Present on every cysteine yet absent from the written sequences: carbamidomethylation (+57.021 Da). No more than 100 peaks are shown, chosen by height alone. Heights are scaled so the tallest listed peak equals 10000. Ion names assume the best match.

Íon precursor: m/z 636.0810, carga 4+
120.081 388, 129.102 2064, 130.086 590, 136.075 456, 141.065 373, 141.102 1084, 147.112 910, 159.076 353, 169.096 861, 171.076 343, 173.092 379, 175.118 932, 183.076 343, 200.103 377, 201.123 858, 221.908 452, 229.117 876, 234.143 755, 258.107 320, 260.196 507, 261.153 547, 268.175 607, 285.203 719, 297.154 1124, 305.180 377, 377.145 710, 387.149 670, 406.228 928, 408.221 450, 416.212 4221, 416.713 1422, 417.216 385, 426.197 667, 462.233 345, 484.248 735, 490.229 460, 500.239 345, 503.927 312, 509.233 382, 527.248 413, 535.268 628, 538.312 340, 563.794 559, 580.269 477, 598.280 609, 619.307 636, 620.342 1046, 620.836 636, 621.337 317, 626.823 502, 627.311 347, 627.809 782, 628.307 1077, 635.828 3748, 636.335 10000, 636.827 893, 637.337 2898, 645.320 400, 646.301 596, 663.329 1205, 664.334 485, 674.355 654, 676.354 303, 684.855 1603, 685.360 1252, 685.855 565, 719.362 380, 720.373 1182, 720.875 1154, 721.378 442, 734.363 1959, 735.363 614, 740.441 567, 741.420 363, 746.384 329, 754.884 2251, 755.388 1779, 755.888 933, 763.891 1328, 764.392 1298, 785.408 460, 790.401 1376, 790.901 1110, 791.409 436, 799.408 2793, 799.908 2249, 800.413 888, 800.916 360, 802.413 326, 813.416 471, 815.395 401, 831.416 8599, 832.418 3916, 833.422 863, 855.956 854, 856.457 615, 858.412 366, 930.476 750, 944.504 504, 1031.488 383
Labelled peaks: 129.10: y1-H2O, 130.09: y1-NH3, 141.07: internal AS-H2O, 141.10: internal PA-CO, 147.11: y1, 159.08: internal AS, 169.10: internal PA, 173.09: internal TA, 200.10: internal AQ, 201.12: internal DL-CO, 229.12: internal DL, 234.14: y2, 258.11: internal QE, 268.18: b2-NH3, 285.20: b2, 297.15: internal PAQ, 305.18: y3, 387.15: internal PSSD, 406.23: y4, 416.21: y8^2, 416.71: y8^2 isotope, 417.22: y8^2 2nd isotope, 426.20: internal PAQE, 484.25: internal RPET, 535.27: y5, 563.79: b10^2, 598.28: internal PAQETA, 620.34: b11^2, 645.32: y6-H2O, 646.30: y6-NH3, 663.33: y6, 664.33: y6 isotope, 676.35: b12-NH3^2, 684.86: b12^2, 685.36: b12^2 isotope, 720.37: b13^2, 720.88: b13^2 isotope, 721.38: b13^2 2nd isotope, 734.36: y7, 735.36: y7 isotope, 740.44: b6, 746.38: b21^3, 754.88: b14-H2O^2, 755.39: b14-H2O^2 isotope, 755.89: b14-H2O^2 2nd isotope, 763.89: b14^2, 764.39: b14^2 isotope, 790.40: b15-H2O^2, 790.90: b15-H2O^2 isotope, 791.41: b15-H2O^2 2nd isotope, 799.41: b15^2, 799.91: b15^2 isotope, 800.41: b15^2 2nd isotope, 800.92: b15^2 3rd isotope, 813.42: y8-H2O, 831.42: y8, 832.42: y8 isotope, 833.42: y8 2nd isotope, 855.96: b16^2, 856.46: b16^2 isotope, 944.50: y9
Rank 1: KRPETKPSSDLEASALPAQETASK (confidence 0.99)
Formula: C107H181N31O40
Theoretical neutral mass: 2540.3082 Da
Precursor error: -5.2 ppm
Share of listed intensity explained: 67%
Bonds covered: 16 of 23
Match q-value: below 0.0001
Stretches of unproven order: K1-R2, P3-K6, P7-D10

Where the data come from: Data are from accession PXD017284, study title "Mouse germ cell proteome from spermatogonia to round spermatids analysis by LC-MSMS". Origin (species): Mus musculus. Sample conditions: material: male germ cells; fraction: fraction 1. Protease for the digest: trypsin. Acquired on Q Exactive HF with HCD.